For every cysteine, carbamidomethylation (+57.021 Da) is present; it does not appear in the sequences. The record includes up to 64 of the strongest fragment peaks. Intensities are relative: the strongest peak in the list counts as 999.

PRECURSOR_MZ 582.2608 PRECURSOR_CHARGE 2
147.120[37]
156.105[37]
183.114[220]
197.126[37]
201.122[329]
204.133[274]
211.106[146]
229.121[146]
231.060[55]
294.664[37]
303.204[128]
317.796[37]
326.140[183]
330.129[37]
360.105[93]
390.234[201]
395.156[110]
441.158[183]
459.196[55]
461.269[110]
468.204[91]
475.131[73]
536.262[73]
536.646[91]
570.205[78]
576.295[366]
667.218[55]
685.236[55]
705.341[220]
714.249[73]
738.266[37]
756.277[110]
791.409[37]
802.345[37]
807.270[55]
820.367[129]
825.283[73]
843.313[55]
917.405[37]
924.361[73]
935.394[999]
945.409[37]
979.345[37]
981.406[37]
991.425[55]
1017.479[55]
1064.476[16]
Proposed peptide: EVDDEDASVGK
Reliability: 90%
Calculated monoisotopic mass: 1162.4990 Da; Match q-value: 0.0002
Identified fragments:
201.122 → a2
204.133 → y2
211.106 → b2-H2O
229.121 → b2
231.060 → DD internal
303.204 → y3
326.140 → b3-H2O
330.129 → VDD internal
360.105 → DDE internal
390.234 → y4
441.158 → b4-H2O
459.196 → y9-H2O 2+
461.269 → y5
468.204 → y9 2+
475.131 → DDED internal
570.205 → b5-H2O
576.295 → y6
685.236 → b6-H2O
705.341 → y7
756.277 → b7-H2O
802.345 → y8-H2O
820.367 → y8
843.313 → b8-H2O
935.394 → y9

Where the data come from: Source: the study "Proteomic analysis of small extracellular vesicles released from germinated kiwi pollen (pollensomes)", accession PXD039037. Material from Actinidia chinensis was analysed. Sample conditions: material: extracellular vesicles from pollen; treatment: germinated pollen; medium: germination medium (10% sucrose, boric acid, calcium nitrate). Digestion protease: trypsin. Instrument used: TripleTOF 6600.